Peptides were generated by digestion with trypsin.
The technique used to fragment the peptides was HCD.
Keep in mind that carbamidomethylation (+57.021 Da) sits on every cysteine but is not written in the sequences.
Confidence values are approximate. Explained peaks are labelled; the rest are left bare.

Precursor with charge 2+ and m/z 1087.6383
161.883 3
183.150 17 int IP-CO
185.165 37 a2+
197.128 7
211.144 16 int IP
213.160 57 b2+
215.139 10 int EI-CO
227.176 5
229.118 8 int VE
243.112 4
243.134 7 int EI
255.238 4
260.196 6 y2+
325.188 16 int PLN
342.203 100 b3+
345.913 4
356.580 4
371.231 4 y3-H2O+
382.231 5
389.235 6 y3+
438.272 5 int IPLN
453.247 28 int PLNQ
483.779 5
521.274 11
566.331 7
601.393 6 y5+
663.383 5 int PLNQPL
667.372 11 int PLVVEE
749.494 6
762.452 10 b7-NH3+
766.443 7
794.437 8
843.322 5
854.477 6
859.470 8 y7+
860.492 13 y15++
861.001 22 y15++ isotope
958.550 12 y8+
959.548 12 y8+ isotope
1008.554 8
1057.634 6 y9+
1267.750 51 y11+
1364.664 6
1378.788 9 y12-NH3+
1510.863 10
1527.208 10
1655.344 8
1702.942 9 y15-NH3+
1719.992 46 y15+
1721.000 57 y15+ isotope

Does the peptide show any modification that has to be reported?
No, there is none to report.

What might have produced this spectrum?
- IVEIPLNQPLVVEEVIELK - 99%

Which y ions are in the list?
y2, y3, y5, y7, y8, y9, y11 and y15.

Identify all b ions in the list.
b2 and b3.

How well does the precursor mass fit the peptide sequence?
The m/z calculates to 1087.6378, so the error is +0.5 ppm.

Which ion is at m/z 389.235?
m/z: 389.235 | Ion: y3+ | Description: the last 3 residues (ELK), charge 1+